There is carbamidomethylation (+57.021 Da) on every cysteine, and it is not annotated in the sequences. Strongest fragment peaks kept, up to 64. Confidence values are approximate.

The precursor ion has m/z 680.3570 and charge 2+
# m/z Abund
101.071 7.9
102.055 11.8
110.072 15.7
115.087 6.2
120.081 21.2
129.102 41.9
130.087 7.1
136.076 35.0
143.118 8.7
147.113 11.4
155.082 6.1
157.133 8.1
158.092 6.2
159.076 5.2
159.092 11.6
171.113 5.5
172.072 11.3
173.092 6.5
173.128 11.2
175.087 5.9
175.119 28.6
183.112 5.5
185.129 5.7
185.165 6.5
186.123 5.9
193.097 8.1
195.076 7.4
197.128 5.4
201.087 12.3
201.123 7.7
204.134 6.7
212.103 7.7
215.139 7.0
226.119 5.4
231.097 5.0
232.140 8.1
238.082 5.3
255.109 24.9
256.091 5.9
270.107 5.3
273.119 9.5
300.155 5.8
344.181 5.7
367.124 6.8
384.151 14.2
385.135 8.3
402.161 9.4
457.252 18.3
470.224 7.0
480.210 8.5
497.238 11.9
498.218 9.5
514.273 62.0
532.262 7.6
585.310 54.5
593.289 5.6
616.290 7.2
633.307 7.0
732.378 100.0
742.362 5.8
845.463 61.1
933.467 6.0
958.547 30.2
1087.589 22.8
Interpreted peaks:
  101.07 imm. Q
  102.06 imm. E
  120.08 imm. F
  155.08 GP internal
  158.09 y1-17
  159.08 GT internal
  172.07 b2
  175.12 y1
  226.12 PQ internal
  231.10 TE internal
  232.14 y2
  255.11 b3-18
  256.09 b3-17
  273.12 b3
  344.18 TEL internal
  384.15 b4-18
  385.14 b4-17
  402.16 b4
  457.25 y4
  497.24 b5-18
  498.22 b5-17
  514.27 y5
  585.31 y6
  732.38 y7
  845.46 y8
  958.55 y9
  1087.59 y10
Top hit: NGTELLFAGPQGR, probability 0.99
Modified residues: none
Elemental formula: C59H94N18O19
Error: +3.8 ppm
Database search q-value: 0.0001
Measured neutral mass: 1358.699 Da
Residues whose order the peaks leave open: N1-G2, P10-Q11

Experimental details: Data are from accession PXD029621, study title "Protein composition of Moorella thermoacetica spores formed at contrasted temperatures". Taxonomy: Moorella thermoacetica ATCC 39073. The proteins had been digested by trypsin. Recorded with HCD fragmentation (instrument: Exactive Plus).